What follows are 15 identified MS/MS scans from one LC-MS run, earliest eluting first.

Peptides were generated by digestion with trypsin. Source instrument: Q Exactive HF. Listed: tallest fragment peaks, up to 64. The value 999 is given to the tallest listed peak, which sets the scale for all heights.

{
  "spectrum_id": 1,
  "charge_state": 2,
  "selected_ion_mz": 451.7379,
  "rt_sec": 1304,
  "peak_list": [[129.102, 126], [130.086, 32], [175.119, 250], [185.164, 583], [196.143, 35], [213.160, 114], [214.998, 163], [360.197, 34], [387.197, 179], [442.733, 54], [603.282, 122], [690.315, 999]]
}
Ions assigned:
| m/z | ion |
|---|---|
| 175.119 | y1 +R |
| 360.197 | y3 +QG |
| 603.282 | y6 +GGE |
| 690.315 | y7 +S |
| 213.160 | b2 +VI |
| 185.164 | a2 |
| 442.733 | p-H2O²⁺ |
Peptide: VISGGEQGR, confident, 98%
Modifications: none
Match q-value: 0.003
Observed mass: 901.461 Da

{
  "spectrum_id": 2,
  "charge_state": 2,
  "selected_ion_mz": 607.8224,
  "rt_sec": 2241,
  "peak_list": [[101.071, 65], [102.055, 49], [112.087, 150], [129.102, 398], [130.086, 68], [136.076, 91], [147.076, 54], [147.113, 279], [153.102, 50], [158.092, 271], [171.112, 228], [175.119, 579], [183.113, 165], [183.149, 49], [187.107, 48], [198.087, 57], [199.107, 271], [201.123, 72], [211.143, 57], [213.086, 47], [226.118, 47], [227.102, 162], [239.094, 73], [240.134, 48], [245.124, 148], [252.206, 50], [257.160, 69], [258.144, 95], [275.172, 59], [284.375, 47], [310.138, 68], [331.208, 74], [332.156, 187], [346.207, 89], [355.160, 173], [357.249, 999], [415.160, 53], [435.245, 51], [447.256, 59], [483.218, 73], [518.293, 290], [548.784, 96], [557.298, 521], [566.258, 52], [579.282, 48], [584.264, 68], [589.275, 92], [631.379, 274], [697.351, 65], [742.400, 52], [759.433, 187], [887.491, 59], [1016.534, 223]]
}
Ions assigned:
| m/z | ion |
|---|---|
| 147.113 | y1 +K |
| 275.172 | y2 +Q |
| 346.207 | y3 +A |
| 447.256 | y4 +T |
| 518.293 | y5 +A |
| 631.379 | y6 +I |
| 759.433 | y7 +Q |
| 1016.534 | y9 +QE |
| 557.298 | y10²⁺ +P |
| 199.107 | b2 +TP |
| 584.264 | b5 +QEQ |
| 697.351 | b6 +I |
| 129.102 | y1-H2O |
| 130.086 | y1-NH3 |
| 257.160 | y2-H2O |
| 258.144 | y2-NH3 |
| 548.784 | y10-NH3²⁺ |
| 310.138 | b3-NH3 |
| 566.258 | b5-H2O |
| 171.112 | a2 |
| 355.160 | int. PQE |
| 483.218 | int. PQEQ |
| 101.071 | immonium Q |
| 102.055 | immonium E |
Peptide: TPQEQIATAQK, confident, 98%
Modifications: none
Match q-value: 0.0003
Observed mass: 1213.630 Da

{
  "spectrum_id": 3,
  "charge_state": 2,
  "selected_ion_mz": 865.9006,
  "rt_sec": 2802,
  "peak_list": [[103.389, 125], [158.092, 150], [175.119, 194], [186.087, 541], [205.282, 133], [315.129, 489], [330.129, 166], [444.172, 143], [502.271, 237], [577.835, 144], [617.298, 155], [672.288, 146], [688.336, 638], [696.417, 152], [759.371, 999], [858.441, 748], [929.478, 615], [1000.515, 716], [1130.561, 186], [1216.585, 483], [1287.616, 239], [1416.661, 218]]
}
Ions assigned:
| m/z | ion |
|---|---|
| 175.119 | y1 +R |
| 502.271 | y4 +QQA |
| 617.298 | y5 +D |
| 688.336 | y6 +A |
| 759.371 | y7 +A |
| 858.441 | y8 +V |
| 929.478 | y9 +A |
| 1000.515 | y10 +A |
| 1216.585 | y12 +SE |
| 1287.616 | y13 +A |
| 1416.661 | y14 +E |
| 186.087 | b2 +NA |
| 315.129 | b3 +E |
| 444.172 | b4 +E |
| 158.092 | a2 |
| 330.129 | int. AEE |
Peptide: NAEEASEAAVAADQQAR, confident, 99%
Modifications: none
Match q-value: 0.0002
Observed mass: 1729.787 Da

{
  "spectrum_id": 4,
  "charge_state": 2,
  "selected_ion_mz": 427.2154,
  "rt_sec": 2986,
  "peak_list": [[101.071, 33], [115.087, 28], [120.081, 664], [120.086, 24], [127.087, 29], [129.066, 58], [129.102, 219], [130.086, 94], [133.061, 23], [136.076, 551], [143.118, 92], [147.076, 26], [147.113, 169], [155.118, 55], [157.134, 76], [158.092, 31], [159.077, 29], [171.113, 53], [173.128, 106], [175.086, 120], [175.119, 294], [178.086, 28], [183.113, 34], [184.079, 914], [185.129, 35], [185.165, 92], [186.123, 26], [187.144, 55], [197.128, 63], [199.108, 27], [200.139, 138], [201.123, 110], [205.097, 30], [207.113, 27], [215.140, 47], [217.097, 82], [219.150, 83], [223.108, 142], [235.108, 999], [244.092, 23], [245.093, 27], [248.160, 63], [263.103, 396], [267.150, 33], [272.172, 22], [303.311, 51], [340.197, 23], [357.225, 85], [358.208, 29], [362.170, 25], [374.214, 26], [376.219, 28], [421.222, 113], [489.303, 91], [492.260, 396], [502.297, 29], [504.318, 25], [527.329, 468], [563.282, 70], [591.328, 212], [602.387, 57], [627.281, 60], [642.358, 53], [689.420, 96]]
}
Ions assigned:
| m/z | ion |
|---|---|
| 175.119 | y1 +R |
| 421.222 | y3 +VM(ox) |
| 492.260 | y4 +A |
| 591.328 | y5 +V |
| 263.103 | b2 +DF |
| 362.170 | b3 +V |
| 158.092 | y1-NH3 |
| 357.225 | y3-CH4SO |
| 527.329 | y5-CH4SO |
| 245.093 | b2-H2O |
| 235.108 | a2 |
| 120.081 | immonium F |
Peptide: DFVAVM(ox)R, probable, 90%
Modifications: oxidation on M6
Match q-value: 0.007
Observed mass: 852.416 Da

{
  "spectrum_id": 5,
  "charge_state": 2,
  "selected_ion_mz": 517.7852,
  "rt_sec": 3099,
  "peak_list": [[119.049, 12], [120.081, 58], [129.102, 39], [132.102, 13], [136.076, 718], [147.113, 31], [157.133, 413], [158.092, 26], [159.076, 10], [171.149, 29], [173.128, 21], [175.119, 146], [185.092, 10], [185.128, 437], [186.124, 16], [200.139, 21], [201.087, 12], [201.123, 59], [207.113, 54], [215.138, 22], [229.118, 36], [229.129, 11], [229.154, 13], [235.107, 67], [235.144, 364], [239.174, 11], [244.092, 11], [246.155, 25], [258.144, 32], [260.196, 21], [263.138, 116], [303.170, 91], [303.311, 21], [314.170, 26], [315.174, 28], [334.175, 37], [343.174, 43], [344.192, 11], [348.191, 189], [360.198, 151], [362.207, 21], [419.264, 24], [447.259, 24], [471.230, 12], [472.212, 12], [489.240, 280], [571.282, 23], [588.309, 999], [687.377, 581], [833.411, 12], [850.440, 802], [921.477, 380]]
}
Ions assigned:
| m/z | ion |
|---|---|
| 175.119 | y1 +R |
| 246.155 | y2 +A |
| 360.198 | y3 +N |
| 489.240 | y4 +E |
| 588.309 | y5 +V |
| 687.377 | y6 +V |
| 344.192 | y6²⁺ |
| 850.440 | y7 +Y |
| 921.477 | y8 +A |
| 185.128 | b2 +IA |
| 348.191 | b3 +Y |
| 447.259 | b4 +V |
| 158.092 | y1-NH3 |
| 229.129 | y2-NH3 |
| 343.174 | y3-NH3 |
| 471.230 | y4-H2O |
| 472.212 | y4-NH3 |
| 571.282 | y5-NH3 |
| 833.411 | y7-NH3 |
| 157.133 | a2 |
| 419.264 | a4 |
| 201.123 | int. VE-CO |
| 207.113 | int. AY-CO |
| 229.118 | int. VE |
| 235.107 | int. AY |
| 235.144 | int. YV-CO |
| 244.092 | int. EN |
| 263.138 | int. YV |
| 334.175 | int. AYV |
| 362.207 | int. YVV |
| 136.076 | immonium Y |
Peptide: IAYVVENAR, confident, 99%
Modifications: none
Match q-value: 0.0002
Observed mass: 1033.556 Da

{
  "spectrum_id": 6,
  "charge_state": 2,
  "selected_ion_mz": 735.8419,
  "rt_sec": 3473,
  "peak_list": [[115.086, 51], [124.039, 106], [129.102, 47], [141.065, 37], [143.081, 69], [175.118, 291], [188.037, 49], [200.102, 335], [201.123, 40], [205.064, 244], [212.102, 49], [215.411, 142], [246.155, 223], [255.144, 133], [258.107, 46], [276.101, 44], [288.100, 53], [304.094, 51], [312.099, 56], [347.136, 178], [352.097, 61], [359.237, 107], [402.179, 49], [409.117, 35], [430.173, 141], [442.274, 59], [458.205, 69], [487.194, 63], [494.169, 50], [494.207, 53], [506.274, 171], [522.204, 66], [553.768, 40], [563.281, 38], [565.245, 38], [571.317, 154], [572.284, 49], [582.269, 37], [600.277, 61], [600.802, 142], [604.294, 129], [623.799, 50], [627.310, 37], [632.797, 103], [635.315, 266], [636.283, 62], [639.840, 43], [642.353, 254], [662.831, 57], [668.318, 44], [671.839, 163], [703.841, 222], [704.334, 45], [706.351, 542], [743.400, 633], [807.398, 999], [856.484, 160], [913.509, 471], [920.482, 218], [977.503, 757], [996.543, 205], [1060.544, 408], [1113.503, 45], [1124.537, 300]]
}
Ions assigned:
| m/z | ion |
|---|---|
| 175.118 | y1 +R |
| 506.274 | y4 +MLS |
| 635.315 | y5 +E |
| 706.351 | y6 +A |
| 807.398 | y7 +T |
| 920.482 | y8 +L |
| 977.503 | y9 +G |
| 1124.537 | y10 +M(ox) |
| 143.081 | b2 +AA |
| 200.102 | b3 +G |
| 347.136 | b4 +M(ox) |
| 494.169 | b5 +M(ox) |
| 1060.544 | y10-CH4SO |
| 553.768 | y10-H2O²⁺ |
| 430.173 | b5-CH4SO |
| 487.194 | b6-CH4SO |
| 600.277 | b7-CH4SO |
| 115.086 | a2 |
| 703.841 | p-CH4SO²⁺ |
| 201.123 | int. LS |
| 205.064 | int. GM(ox) |
| 276.101 | int. AGM(ox) |
| 352.097 | int. GM(ox)M(ox) |
| 409.117 | int. GM(ox)M(ox)G |
Peptide: AAGM(ox)M(ox)GLTAEMLSR, confident, 99%
Modifications: oxidation on M4 and oxidation on M5
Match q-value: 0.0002
Observed mass: 1469.669 Da

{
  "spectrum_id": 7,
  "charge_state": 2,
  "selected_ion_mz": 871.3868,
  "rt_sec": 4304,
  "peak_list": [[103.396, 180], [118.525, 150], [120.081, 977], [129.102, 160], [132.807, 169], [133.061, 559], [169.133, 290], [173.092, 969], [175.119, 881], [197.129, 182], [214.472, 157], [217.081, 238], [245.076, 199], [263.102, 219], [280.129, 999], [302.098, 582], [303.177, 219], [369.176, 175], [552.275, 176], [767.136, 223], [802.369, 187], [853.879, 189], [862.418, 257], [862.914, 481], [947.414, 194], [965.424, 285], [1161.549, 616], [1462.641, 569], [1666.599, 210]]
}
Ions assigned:
| m/z | ion |
|---|---|
| 133.061 | y1 +N |
| 280.129 | y2 +F |
| 217.081 | b2 +ES |
| 802.369 | b7 |
| 965.424 | b8 +Y |
| 1161.549 | b10 +PV |
| 1462.641 | b13 +GDE |
| 263.102 | y2-NH3 |
| 947.414 | b8-H2O |
| 169.133 | int. PV-CO |
| 197.129 | int. PV |
| 245.076 | int. DE |
| 302.098 | int. GDE |
| 369.176 | int. PVGD |
| 120.081 | immonium F |
Peptide: ESLNDSRYPVGDEFN, probable, 90%
Modifications: none
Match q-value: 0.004
Observed mass: 1740.759 Da

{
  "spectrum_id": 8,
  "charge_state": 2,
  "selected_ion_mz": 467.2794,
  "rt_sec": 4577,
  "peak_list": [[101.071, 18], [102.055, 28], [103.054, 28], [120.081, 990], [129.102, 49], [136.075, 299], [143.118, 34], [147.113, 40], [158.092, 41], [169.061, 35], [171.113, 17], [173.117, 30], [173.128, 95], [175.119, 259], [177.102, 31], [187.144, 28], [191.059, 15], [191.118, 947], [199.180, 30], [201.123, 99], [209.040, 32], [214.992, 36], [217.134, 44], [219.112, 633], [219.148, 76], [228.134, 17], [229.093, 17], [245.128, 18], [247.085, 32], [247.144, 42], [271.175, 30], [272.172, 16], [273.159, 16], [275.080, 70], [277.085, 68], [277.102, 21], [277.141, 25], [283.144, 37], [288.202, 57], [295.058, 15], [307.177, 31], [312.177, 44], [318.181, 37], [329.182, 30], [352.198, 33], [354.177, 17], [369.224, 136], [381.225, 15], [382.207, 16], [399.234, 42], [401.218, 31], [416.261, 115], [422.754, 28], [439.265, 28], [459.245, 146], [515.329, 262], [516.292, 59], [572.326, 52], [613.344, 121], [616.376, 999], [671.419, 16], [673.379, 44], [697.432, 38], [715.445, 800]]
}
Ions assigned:
| m/z | ion |
|---|---|
| 175.119 | y1 +R |
| 288.202 | y2 +I |
| 416.261 | y3 +Q |
| 515.329 | y4 +V |
| 616.376 | y5 +T |
| 715.445 | y6 +V |
| 219.112 | b2 +AF |
| 318.181 | b3 +V |
| 158.092 | y1-NH3 |
| 271.175 | y2-NH3 |
| 399.234 | y3-NH3 |
| 697.432 | y6-H2O |
| 422.754 | y7-H2O²⁺ |
| 401.218 | b4-H2O |
| 191.118 | a2 |
| 173.128 | int. VT-CO |
| 201.123 | int. VT |
| 219.148 | int. FV-CO |
| 228.134 | int. VQ |
| 247.144 | int. FV |
| 329.182 | int. TVQ |
| 101.071 | immonium Q |
| 120.081 | immonium F |
Peptide: AFVTVQIR, confident, 99%
Modifications: none
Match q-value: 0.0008
Observed mass: 932.544 Da

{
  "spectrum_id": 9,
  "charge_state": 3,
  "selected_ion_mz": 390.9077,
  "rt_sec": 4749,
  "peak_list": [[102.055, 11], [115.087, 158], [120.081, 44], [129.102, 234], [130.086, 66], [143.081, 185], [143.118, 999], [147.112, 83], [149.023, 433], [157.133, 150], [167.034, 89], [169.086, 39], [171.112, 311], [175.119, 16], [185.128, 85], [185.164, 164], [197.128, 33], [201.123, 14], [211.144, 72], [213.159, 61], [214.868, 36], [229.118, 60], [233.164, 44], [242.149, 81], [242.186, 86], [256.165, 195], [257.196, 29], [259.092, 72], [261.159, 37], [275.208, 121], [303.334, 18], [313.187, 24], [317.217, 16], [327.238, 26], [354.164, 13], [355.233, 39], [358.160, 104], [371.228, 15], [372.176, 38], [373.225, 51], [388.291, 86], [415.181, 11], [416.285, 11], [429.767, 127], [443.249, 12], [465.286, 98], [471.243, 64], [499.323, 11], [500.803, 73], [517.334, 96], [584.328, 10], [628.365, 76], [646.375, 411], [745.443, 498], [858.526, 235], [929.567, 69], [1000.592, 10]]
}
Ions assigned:
| m/z | ion |
|---|---|
| 147.112 | y1 +K |
| 275.208 | y2 +K |
| 388.291 | y3 +L |
| 517.334 | y4 +E |
| 646.375 | y5 +E |
| 745.443 | y6 +V |
| 373.225 | y6²⁺ |
| 858.526 | y7 +L |
| 429.767 | y7²⁺ |
| 929.567 | y8 +A |
| 465.286 | y8²⁺ |
| 1000.592 | y9 +A |
| 500.803 | y9²⁺ |
| 171.112 | b2 +AV |
| 242.149 | b3 +A |
| 313.187 | b4 +A |
| 129.102 | y1-H2O |
| 130.086 | y1-NH3 |
| 257.196 | y2-H2O |
| 499.323 | y4-H2O |
| 628.365 | y5-H2O |
| 143.118 | a2 |
| 115.087 | int. AA-CO |
| 143.081 | int. AA |
| 157.133 | int. AL-CO |
| 185.128 | int. AL |
| 185.164 | int. LV-CO |
| 201.123 | int. VE-CO |
| 213.159 | int. LV |
| 229.118 | int. VE |
| 242.186 | int. LK |
| 256.165 | int. AAL |
| 259.092 | int. EE |
| 354.164 | int. EEL-H2O |
| 355.233 | int. VAAL |
| 358.160 | int. VEE |
| 371.228 | int. ELK |
| 372.176 | int. EEL |
| 471.243 | int. LVEE |
| 102.055 | immonium E |
Peptide: AVAALVEELKK, confident, 99%
Modifications: none
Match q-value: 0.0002
Observed mass: 1169.701 Da

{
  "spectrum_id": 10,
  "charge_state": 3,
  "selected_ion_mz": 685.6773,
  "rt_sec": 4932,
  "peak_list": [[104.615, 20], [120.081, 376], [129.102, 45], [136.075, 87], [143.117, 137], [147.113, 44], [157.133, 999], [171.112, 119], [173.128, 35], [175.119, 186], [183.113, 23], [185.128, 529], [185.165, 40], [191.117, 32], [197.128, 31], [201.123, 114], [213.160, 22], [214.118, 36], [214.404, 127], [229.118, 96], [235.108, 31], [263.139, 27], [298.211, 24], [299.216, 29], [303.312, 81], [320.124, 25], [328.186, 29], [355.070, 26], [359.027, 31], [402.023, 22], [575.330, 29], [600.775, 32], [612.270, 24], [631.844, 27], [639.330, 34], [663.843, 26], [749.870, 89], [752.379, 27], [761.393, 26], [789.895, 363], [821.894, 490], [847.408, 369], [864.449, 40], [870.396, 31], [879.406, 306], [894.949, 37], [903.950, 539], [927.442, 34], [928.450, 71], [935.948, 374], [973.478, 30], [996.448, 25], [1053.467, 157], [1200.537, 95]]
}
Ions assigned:
| m/z | ion |
|---|---|
| 175.119 | y1 +R |
| 639.330 | y5 |
| 928.450 | y8 +STT |
| 663.843 | y11²⁺ +REI |
| 749.870 | y13²⁺ +GD |
| 821.894 | y15²⁺ +GS |
| 879.406 | y16²⁺ +D |
| 935.948 | y17²⁺ +L |
| 185.128 | b2 +AI |
| 298.211 | b3 +L |
| 575.330 | y5-CH4SO |
| 864.449 | y8-CH4SO |
| 631.844 | y11-CH4SO²⁺ |
| 789.895 | y15-CH4SO²⁺ |
| 847.408 | y16-CH4SO²⁺ |
| 870.396 | y16-H2O²⁺ |
| 903.950 | y17-CH4SO²⁺ |
| 927.442 | y17-NH3²⁺ |
| 157.133 | a2 |
| 173.128 | int. IS-CO |
| 183.113 | int. IS-H2O |
| 201.123 | int. IS |
| 229.118 | int. LD |
| 320.124 | int. TM(ox)A |
| 120.081 | immonium F |
Peptide: AILDGSGDREISTTM(ox)AFVR, probable, 90%
Modifications: oxidation on M15
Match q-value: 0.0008
Observed mass: 2054.010 Da

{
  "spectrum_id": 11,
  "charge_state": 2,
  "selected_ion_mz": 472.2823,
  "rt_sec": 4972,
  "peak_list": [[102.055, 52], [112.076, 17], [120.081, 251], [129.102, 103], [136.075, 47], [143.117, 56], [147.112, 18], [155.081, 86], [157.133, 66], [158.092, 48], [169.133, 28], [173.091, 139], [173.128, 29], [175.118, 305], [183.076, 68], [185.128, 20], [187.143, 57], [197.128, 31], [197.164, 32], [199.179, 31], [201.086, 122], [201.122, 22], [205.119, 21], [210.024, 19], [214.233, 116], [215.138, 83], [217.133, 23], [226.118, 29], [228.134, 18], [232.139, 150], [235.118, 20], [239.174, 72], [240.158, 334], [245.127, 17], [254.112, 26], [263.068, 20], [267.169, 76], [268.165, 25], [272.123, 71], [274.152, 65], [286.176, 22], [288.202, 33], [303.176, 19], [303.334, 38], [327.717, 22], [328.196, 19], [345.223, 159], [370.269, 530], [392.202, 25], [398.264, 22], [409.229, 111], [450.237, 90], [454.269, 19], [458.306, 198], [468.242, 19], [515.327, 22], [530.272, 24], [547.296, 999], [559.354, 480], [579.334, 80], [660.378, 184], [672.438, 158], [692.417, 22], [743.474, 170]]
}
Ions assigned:
| m/z | ion |
|---|---|
| 175.118 | y1 +R |
| 232.139 | y2 +G |
| 345.223 | y3 +L |
| 458.306 | y4 +L |
| 559.354 | y5 +T |
| 672.438 | y6 +L |
| 743.474 | y7 +A |
| 201.086 | b2 +EA |
| 272.123 | b3 +A |
| 158.092 | y1-NH3 |
| 328.196 | y3-NH3 |
| 327.717 | y6-H2O²⁺ |
| 183.076 | b2-H2O |
| 254.112 | b3-H2O |
| 468.242 | b5-H2O |
| 102.055 | a1 |
| 173.091 | a2 |
| 268.165 | int. ALT-H2O |
| 286.176 | int. ALT |
Peptide: EAALTLLGR, confident, 99%
Modifications: none
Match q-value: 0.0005
Observed mass: 942.550 Da

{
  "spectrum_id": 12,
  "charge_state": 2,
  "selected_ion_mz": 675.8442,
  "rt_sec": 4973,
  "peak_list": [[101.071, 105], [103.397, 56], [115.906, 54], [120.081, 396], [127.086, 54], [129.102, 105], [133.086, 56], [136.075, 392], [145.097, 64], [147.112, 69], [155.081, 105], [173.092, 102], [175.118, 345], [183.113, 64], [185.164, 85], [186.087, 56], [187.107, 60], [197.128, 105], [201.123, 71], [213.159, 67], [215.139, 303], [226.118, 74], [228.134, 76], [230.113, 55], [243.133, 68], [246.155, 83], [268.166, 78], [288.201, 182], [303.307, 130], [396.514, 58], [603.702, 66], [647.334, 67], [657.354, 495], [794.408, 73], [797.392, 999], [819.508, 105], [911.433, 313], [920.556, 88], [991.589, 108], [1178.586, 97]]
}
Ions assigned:
| m/z | ion |
|---|---|
| 175.118 | y1 +R |
| 797.392 | y6 |
| 911.433 | y7 +N |
| 1178.586 | y10 +GPL |
| 173.092 | b2 +TA |
| 230.113 | b3 +G |
| 155.081 | b2-H2O |
| 145.097 | a2 |
| 226.118 | int. PQ |
| 228.134 | int. LN |
| 268.166 | int. GPL |
| 101.071 | immonium Q |
| 120.081 | immonium F |
| 136.075 | immonium Y |
Peptide: TAGPLNPQSFYR, probable, 90%
Modifications: none
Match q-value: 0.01
Observed mass: 1349.674 Da

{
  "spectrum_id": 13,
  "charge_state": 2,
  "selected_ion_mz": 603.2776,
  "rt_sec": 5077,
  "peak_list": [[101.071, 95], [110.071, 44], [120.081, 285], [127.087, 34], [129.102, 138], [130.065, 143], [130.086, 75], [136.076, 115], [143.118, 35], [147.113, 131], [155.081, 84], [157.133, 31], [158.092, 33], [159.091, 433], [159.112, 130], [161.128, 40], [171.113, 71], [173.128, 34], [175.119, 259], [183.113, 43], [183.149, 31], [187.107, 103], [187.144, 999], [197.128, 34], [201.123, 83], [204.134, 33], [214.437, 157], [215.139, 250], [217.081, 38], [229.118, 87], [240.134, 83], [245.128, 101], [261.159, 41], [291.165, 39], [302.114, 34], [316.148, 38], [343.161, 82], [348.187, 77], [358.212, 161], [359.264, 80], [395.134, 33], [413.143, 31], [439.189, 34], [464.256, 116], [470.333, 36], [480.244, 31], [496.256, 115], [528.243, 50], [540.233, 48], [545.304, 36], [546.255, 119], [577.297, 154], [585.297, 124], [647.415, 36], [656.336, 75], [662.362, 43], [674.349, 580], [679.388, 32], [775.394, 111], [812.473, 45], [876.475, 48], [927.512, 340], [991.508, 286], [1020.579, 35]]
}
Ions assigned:
| m/z | ion |
|---|---|
| 147.113 | y1 +K |
| 480.244 | y4 +FAD |
| 577.297 | y5 +P |
| 674.349 | y6 +P |
| 775.394 | y7 +T |
| 129.102 | y1-H2O |
| 130.086 | y1-NH3 |
| 316.148 | y3-NH3 |
| 656.336 | y6-H2O |
| 413.143 | b3-H2O |
| 217.081 | a2 |
| 528.243 | int. PPFAD |
| 120.081 | immonium F |
| 159.091 | immonium W |
Peptide: EDWTPPFADK, confident, 99%
Modifications: none
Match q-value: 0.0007
Observed mass: 1204.541 Da

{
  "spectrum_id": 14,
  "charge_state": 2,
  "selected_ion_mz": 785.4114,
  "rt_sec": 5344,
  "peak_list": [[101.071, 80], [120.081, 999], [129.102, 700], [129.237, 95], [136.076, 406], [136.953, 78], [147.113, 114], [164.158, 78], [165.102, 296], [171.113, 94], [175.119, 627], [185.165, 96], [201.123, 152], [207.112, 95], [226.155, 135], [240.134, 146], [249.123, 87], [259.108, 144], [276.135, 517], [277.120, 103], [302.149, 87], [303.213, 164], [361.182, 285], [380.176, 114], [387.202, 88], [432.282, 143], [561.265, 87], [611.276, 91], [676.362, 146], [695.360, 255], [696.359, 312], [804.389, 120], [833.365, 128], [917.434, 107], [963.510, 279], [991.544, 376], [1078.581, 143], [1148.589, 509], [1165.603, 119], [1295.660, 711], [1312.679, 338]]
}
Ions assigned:
| m/z | ion |
|---|---|
| 147.113 | y1 +K |
| 432.282 | y4 +LTA |
| 991.544 | y9 |
| 1078.581 | y10 +S |
| 1165.603 | y11 +S |
| 1312.679 | y12 +F |
| 129.102 | y1-H2O |
| 201.123 | y2-NH3 |
| 676.362 | y6-H2O |
| 1148.589 | y11-NH3 |
| 1295.660 | y12-NH3 |
| 240.134 | b2-H2O |
| 387.202 | b3-H2O |
| 561.265 | b5-H2O |
| 249.123 | int. TF |
| 259.108 | int. EF-H2O |
| 277.120 | int. EF |
| 120.081 | immonium F |
Peptide: KEFSSPVTFDLTAK, probable, 90%
Modifications: none
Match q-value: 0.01
Observed mass: 1568.808 Da

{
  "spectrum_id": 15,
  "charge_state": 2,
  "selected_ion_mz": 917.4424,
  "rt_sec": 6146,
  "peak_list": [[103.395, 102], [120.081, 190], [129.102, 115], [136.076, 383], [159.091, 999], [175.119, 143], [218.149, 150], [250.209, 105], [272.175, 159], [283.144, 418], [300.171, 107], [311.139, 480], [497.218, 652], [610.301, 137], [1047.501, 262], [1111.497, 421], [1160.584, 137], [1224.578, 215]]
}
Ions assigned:
| m/z | ion |
|---|---|
| 218.149 | y2 +AK |
| 1111.497 | y10 |
| 1224.578 | y11 +I |
| 311.139 | b2 +FY |
| 497.218 | b3 +W |
| 610.301 | b4 +L |
| 129.102 | y1-H2O |
| 1047.501 | y10-CH4SO |
| 1160.584 | y11-CH4SO |
| 283.144 | a2 |
| 272.175 | int. WL-CO |
| 300.171 | int. WL |
| 120.081 | immonium F |
| 136.076 | immonium Y |
| 159.091 | immonium W |
Peptide: FYWLISDQM(ox)DTTVAK, probable, 90%
Modifications: oxidation on M9
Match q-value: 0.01
Observed mass: 1832.870 Da